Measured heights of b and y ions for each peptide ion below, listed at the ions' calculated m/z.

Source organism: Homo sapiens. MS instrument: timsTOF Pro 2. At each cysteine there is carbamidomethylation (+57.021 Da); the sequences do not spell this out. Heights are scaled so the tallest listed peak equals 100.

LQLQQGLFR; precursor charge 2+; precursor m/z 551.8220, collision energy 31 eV
#1 peak_mz:242.150 y:57 ann:b2
#2 peak_mz:322.187 y:62 ann:y2
#3 peak_mz:435.271 y:47 ann:y3
#4 peak_mz:483.293 y:58 ann:b4
#5 peak_mz:492.293 y:63 ann:y4
#6 peak_mz:620.352 y:100 ann:y5
#7 peak_mz:668.373 y:40 ann:b6
#8 peak_mz:748.410 y:47 ann:y6
#9 peak_mz:861.494 y:48 ann:y7
#10 peak_mz:989.553 y:48 ann:y8

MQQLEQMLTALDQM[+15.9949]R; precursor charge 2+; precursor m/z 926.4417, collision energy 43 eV
#1 peak_mz:388.165 y:36 ann:b3
#2 peak_mz:450.213 y:66 ann:y3
#3 peak_mz:501.249 y:72 ann:b4
#4 peak_mz:565.240 y:70 ann:y4
#5 peak_mz:630.292 y:34 ann:b5
#6 peak_mz:749.361 y:62 ann:y6
#7 peak_mz:850.409 y:100 ann:y7
#8 peak_mz:889.391 y:36 ann:b7
#9 peak_mz:963.493 y:44 ann:y8
#10 peak_mz:1094.533 y:46 ann:y9
#11 peak_mz:1287.644 y:23 ann:b11

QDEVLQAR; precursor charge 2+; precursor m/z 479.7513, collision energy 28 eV
#1 peak_mz:374.215 y:72 ann:y3
#2 peak_mz:472.204 y:51 ann:b4
#3 peak_mz:487.299 y:100 ann:y4
#4 peak_mz:586.367 y:78 ann:y5
#5 peak_mz:713.346 y:49 ann:b6
#6 peak_mz:715.410 y:55 ann:y6
#7 peak_mz:830.437 y:82 ann:y7

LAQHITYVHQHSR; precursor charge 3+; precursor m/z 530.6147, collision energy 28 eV
#1 peak_mz:313.187 y:49 ann:b3
#2 peak_mz:399.210 y:91 ann:y3
#3 peak_mz:450.246 y:43 ann:b4
#4 peak_mz:514.257 y:58 ann:y8(2+)
#5 peak_mz:527.268 y:71 ann:y4
#6 peak_mz:532.288 y:39 ann:b9(2+)
#7 peak_mz:563.330 y:41 ann:b5
#8 peak_mz:570.799 y:100 ann:y9(2+)
#9 peak_mz:639.329 y:59 ann:y10(2+)
#10 peak_mz:664.327 y:49 ann:y5
#11 peak_mz:664.378 y:36 ann:b6
#12 peak_mz:703.358 y:72 ann:y11(2+)
#13 peak_mz:738.876 y:59 ann:y12(2+)
#14 peak_mz:763.396 y:32 ann:y6
#15 peak_mz:827.441 y:45 ann:b7
#16 peak_mz:926.509 y:55 ann:b8
#17 peak_mz:1027.507 y:23 ann:y8
#18 peak_mz:1140.591 y:41 ann:y9

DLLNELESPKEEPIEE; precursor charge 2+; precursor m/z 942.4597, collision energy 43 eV
#1 peak_mz:342.202 y:100 ann:b3
#2 peak_mz:456.245 y:87 ann:b4
#3 peak_mz:487.240 y:76 ann:y4
#4 peak_mz:585.288 y:64 ann:b5
#5 peak_mz:698.372 y:46 ann:b6
#6 peak_mz:827.415 y:76 ann:b7
#7 peak_mz:873.420 y:21 ann:y7
#8 peak_mz:914.447 y:60 ann:b8
#9 peak_mz:970.473 y:69 ann:y8
#10 peak_mz:1057.505 y:39 ann:y9
#11 peak_mz:1186.547 y:73 ann:y10
#12 peak_mz:1268.637 y:46 ann:b11
#13 peak_mz:1299.631 y:42 ann:y11
#14 peak_mz:1397.679 y:88 ann:b12
#15 peak_mz:1542.717 y:43 ann:y13
#16 peak_mz:1607.816 y:60 ann:b14

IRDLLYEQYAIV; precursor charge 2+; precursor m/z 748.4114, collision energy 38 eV
#1 peak_mz:498.303 y:82 ann:b4
#2 peak_mz:611.388 y:100 ann:b5
#3 peak_mz:774.451 y:80 ann:b6
#4 peak_mz:885.435 y:56 ann:y7
#5 peak_mz:903.493 y:51 ann:b7
#6 peak_mz:1031.552 y:55 ann:b8
#7 peak_mz:1194.615 y:74 ann:b9
#8 peak_mz:1265.652 y:51 ann:b10

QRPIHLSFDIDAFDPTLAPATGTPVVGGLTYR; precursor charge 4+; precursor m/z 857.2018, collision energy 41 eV
#1 peak_mz:439.230 y:47 ann:y3
#2 peak_mz:481.277 y:56 ann:y9(2+)
#3 peak_mz:531.801 y:86 ann:y10(2+)
#4 peak_mz:632.363 y:25 ann:b5
#5 peak_mz:661.846 y:35 ann:b11(2+)
#6 peak_mz:666.357 y:61 ann:y6
#7 peak_mz:694.880 y:100 ann:y14(2+)
#8 peak_mz:697.365 y:43 ann:b12(2+)
#9 peak_mz:730.399 y:75 ann:y15(2+)
#10 peak_mz:745.447 y:45 ann:b6
#11 peak_mz:765.425 y:26 ann:y7
#12 peak_mz:770.899 y:74 ann:b13(2+)
#13 peak_mz:828.412 y:53 ann:b14(2+)
#14 peak_mz:864.494 y:13 ann:y8
#15 peak_mz:927.463 y:47 ann:b16(2+)
#16 peak_mz:961.547 y:50 ann:y9
#17 peak_mz:984.005 y:36 ann:b17(2+)
#18 peak_mz:1019.523 y:30 ann:b18(2+)
#19 peak_mz:1062.594 y:40 ann:y10
#20 peak_mz:1094.574 y:23 ann:b9
#21 peak_mz:1119.616 y:36 ann:y11
#22 peak_mz:1220.663 y:70 ann:y12
#23 peak_mz:1322.685 y:19 ann:b11
#24 peak_mz:1388.753 y:20 ann:y14